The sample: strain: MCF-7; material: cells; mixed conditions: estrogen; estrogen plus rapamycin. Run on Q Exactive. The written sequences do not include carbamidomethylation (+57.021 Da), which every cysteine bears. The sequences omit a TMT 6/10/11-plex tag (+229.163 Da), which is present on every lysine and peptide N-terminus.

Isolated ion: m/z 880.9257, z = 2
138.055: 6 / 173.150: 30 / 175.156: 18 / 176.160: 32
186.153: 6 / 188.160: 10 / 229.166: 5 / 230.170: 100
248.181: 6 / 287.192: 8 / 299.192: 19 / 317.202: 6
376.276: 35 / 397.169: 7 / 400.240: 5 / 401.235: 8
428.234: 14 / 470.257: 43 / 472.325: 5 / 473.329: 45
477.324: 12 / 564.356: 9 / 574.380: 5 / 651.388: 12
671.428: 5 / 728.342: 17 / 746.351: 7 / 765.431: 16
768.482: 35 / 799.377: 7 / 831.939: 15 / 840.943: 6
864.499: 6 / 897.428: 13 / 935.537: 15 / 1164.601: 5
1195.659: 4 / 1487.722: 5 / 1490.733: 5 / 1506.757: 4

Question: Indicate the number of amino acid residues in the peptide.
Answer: It contains 12 residues.

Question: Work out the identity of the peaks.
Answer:
- 376.276: y1 +K
- 477.324: y2 +T
- 564.356: y3 +S
- 651.388: y4 +S
- 765.431: y5 +N
- 864.499: y6 +V
- 935.537: y7 +A
- 1164.601: y9 +ND
- 397.169: b1 +S(+79.97)
- 428.234: b2-H3PO4
- 728.342: b5-H3PO4
- 799.377: b6-H3PO4
- 831.939: p-H3PO4^2
- 230.170: intact tag

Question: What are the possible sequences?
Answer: S(+79.97)EANDAVNSSTK [high, 99%]

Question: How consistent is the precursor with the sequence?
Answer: Using the theoretical m/z of 880.9270, one obtains an error of -1.5 ppm.